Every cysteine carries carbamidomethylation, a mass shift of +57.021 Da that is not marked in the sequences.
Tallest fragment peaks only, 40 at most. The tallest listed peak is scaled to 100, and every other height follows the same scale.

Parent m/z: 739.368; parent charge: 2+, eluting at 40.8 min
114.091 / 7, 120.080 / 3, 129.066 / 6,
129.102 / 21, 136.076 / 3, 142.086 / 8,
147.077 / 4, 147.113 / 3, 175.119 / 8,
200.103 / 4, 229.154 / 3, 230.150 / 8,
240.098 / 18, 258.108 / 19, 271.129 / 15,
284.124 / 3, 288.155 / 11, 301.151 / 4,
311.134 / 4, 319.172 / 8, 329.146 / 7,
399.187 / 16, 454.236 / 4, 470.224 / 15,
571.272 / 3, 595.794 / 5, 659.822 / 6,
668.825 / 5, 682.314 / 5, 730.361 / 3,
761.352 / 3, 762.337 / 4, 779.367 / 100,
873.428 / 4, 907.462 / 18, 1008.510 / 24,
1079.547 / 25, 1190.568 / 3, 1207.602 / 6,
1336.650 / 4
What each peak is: y(1) +R at 175.119, y(3) +SG at 319.172, y(6) +SFE at 682.314, y(7) +P at 779.367, y(8) +K at 907.462, y(8)(2+) at 454.236, y(9) +T at 1008.510, y(10) +A at 1079.547, y(11) +Q at 1207.602, y(12) +E at 1336.650, y(12)(2+) at 668.825, b(1) +[Acetyl]-V at 142.086, b(2) +E at 271.129, b(3) +Q at 399.187, b(4) +A at 470.224, b(5) +T at 571.272, y(7)-H2O at 761.352, y(7)-NH3 at 762.337, y(11)-NH3(2+) at 595.794, y(12)-H2O(2+) at 659.822, a(1) at 114.091, prec-H2O(2+) at 730.361, internal QA at 200.103, internal TK at 230.150, internal EQ-H2O at 240.098, internal EQ at 258.108, internal QAT at 301.151, internal EQA-H2O at 311.134, internal EQA at 329.146, immonium F at 120.080
Top hit: [Acetyl]-VEQATKPSFESGR (high)
PTMs: acetylation on the N-terminus; Molecular formula: C63H100N18O23; Calculated monoisotopic mass: 1476.7209 Da; Explained intensity: 86%; Bond coverage: 9 of 12; Source protein: RNA-binding motif protein, X chromosome (RBMX, P38159); Species: Homo sapiens; Neutral mass: 1476.721 Da; Stretches of unproven order: S8-E10, S11-G12

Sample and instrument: Species sampled: Homo sapiens. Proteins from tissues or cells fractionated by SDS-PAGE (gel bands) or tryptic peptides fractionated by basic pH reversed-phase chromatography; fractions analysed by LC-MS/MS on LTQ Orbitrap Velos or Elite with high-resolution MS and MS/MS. Conditions of this sample: clinical group: histologically normal; time: adult; material: B cells; extract: basic reversed-phase peptide fractionation; method: basic reversed-phase fractionation, LTQ Orbitrap Elite; fraction: 19. The peptides result from digestion with trypsin. Frag. method: HCD.